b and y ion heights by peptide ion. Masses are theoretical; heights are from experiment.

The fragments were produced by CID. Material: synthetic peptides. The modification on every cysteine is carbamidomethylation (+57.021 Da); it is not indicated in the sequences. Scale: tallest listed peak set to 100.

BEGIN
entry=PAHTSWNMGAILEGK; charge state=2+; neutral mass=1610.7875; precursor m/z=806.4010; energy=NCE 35
306.1561 : 6 [b3+]
333.1768 : 7 [y3+]
407.2037 : 8 [b4+]
446.2609 : 18 [y4+]
466.7471 : 2 [y9++]
494.2358 : 6 [b5+]
527.2322 : 3 [b10++]
559.3450 : 10 [y5+]
583.7742 : 4 [b11++]
630.3821 : 5 [y6+]
640.3162 : 3 [b12++]
653.8267 : 2 [y12++]
680.3151 : 8 [b6+]
687.4036 : 18 [y7+]
704.8375 : 8 [b13++]
722.3561 : 100 [y13++]
733.3483 : 5 [b14++]
757.8746 : 14 [y14++]
794.3580 : 7 [b7+]
818.4440 : 10 [y8+]
925.3985 : 12 [b8+]
932.4870 : 25 [y9+]
982.4200 : 4 [b9+]
1053.4570 : 13 [b10+]
1118.5663 : 27 [y10+]
1166.5411 : 27 [b11+]
1205.5983 : 39 [y11+]
1279.6252 : 15 [b12+]
1306.6460 : 30 [y12+]
1408.6678 : 17 [b13+]
1443.7050 : 1 [y13+]
1465.6892 : 4 [b14+]
END

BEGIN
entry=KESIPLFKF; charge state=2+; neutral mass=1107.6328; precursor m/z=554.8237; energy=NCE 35
166.0863 : 4 [y1+]
258.1448 : 23 [b2+]
294.1812 : 26 [y2+]
345.1768 : 2 [b3+]
441.2496 : 22 [y3+]
458.2609 : 45 [b4+]
472.2842 : 7 [b8++]
651.3865 : 93 [y5+]
668.3978 : 30 [b6+]
764.4705 : 4 [y6+]
815.4662 : 100 [b7+]
851.5026 : 36 [y7+]
943.5612 : 20 [b8+]
980.5452 : 50 [y8+]
END

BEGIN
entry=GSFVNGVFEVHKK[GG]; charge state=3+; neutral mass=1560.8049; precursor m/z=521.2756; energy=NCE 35
261.1557 : 2 [y1+]
263.6584 : 2 [y3++]
292.1292 : 8 [b3+]
313.1927 : 3 [y4++]
377.7140 : 3 [y5++]
389.2507 : 3 [y2+]
391.1976 : 12 [b4+]
451.2481 : 12 [y6++]
500.7823 : 9 [y7++]
505.2405 : 11 [b5+]
526.3096 : 5 [y3+]
529.2931 : 19 [y8++]
586.3146 : 100 [y9++]
587.2880 : 58 [b11++]
625.3780 : 3 [y4+]
635.8488 : 91 [y10++]
661.3304 : 2 [b7+]
709.3830 : 70 [y11++]
END

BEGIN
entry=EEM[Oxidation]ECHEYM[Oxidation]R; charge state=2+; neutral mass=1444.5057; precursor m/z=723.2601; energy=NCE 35
485.2177 : 58 [y3+]
562.6866 : 42 [b8++]
594.2175 : 58 [y8++]
614.2603 : 50 [y4+]
658.7388 : 100 [y9++]
695.2011 : 25 [b5+]
751.3192 : 50 [y5+]
832.2600 : 17 [b6+]
911.3499 : 42 [y6+]
961.3026 : 33 [b7+]
1040.3925 : 25 [y7+]
1124.3660 : 17 [b8+]
1271.4014 : 8 [b9+]
END